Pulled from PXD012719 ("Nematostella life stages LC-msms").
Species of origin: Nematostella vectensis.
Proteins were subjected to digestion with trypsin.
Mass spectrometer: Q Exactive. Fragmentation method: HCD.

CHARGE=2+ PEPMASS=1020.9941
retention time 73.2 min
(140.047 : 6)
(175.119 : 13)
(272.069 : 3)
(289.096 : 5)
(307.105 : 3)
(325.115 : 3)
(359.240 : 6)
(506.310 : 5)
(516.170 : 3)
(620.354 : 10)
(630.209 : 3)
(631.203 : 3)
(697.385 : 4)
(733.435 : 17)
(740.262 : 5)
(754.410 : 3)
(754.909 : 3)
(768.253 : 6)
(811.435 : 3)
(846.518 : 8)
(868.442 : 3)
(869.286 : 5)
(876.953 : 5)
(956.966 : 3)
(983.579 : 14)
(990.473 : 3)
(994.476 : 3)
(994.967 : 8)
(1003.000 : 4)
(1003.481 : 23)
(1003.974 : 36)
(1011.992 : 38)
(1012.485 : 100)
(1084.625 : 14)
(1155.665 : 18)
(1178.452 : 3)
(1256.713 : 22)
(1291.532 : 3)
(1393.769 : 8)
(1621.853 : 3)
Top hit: QC(cam)MNNHTATHILNFALR [99%]
PTMs: carbamidomethylation on C2
Chemical formula: C86H137N29O25S2
Monoisotopic mass: 2039.9782 Da
Error: -2.2 ppm
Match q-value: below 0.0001
Order not fixed by the main ion series: A15-L16
Assignments: 1012.485 = p-NH3++ | 1011.992 = p-H2O++ | 1256.713 = y(11) | 1155.665 = y(10) | 733.435 = y(6) | 1084.625 = y(9) | 983.579 = y(8) | 175.119 = y(1) | 620.354 = y(5) | 1393.769 = y(12) | 846.518 = y(7) | 768.253 = b(6)-NH3 | 359.240 = y(3) | 506.310 = y(4) | 289.096 = b(2) | 876.953 = y(15)++ | 697.385 = y(12)++ | 272.069 = b(2)-NH3 | 1178.452 = b(10)-NH3 | 754.909 = y(13)++ M+1 | 811.435 = y(14)++ | 630.209 = b(5)-H2O | 754.410 = y(13)++ | 516.170 = b(4)-H2O | 868.442 = y(15)-NH3++ | 1621.853 = y(14) | 1291.532 = b(11)-NH3 | 956.966 = y(16)++